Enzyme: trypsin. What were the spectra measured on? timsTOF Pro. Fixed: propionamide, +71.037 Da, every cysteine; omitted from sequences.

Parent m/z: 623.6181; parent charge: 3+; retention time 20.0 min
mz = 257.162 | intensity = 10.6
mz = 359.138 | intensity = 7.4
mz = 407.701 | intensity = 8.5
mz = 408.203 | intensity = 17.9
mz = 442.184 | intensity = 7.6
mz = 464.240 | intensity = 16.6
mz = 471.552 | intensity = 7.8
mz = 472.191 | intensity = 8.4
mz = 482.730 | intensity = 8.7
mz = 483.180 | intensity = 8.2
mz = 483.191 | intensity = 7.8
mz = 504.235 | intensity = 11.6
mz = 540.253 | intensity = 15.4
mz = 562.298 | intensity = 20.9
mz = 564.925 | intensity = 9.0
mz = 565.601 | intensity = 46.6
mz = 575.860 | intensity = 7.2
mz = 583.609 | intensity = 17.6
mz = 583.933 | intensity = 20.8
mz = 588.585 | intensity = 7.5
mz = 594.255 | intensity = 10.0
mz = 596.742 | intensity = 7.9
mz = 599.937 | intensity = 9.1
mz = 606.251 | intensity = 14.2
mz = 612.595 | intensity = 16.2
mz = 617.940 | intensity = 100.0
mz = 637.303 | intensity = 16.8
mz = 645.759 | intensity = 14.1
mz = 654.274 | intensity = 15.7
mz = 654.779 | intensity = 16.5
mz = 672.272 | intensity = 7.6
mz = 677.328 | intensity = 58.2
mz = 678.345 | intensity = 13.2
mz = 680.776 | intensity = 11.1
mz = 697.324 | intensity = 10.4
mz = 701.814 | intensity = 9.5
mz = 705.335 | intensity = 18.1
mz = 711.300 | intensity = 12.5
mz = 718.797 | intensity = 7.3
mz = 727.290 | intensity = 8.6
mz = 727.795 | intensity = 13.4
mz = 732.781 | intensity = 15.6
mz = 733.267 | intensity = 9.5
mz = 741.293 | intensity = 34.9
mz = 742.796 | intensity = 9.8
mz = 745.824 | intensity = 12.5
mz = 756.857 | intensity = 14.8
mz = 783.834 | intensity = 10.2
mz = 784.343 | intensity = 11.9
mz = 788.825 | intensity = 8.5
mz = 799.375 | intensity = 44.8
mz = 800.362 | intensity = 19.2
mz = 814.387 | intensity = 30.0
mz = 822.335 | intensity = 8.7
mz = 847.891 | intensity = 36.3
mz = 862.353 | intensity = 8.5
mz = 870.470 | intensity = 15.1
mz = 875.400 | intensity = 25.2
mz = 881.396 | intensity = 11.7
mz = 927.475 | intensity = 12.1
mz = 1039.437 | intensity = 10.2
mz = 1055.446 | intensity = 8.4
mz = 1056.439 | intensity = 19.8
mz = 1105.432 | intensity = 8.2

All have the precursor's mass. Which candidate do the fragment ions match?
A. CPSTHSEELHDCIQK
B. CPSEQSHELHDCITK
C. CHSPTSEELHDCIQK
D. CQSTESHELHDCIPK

CPSTHSEELHDCIQK (A). Matched ions (b and y): 13 for A, 3 for B, 10 for C and 1 for D.

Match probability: 99%
Ion assignments:
y4 562.298
y5 +D 677.328
y6 +H 814.387
y6(2+) 407.701
y7 +L 927.475
y7(2+) 464.240
y11(2+) 705.335
y12(3+) +T 504.235
y13(2+) +S 799.375
y14(2+) +P 847.891
y14(3+) 565.601
b3 +CPS 359.138
b9 1055.446
b11(2+) +HD 654.274
b12(2+) +C 741.293
y2-H2O 257.162
b4-H2O 442.184
b13-H2O(2+) 788.825
prec-NH3(3+) 617.940
int. HSEE 483.180
b11(2+) iso1 654.779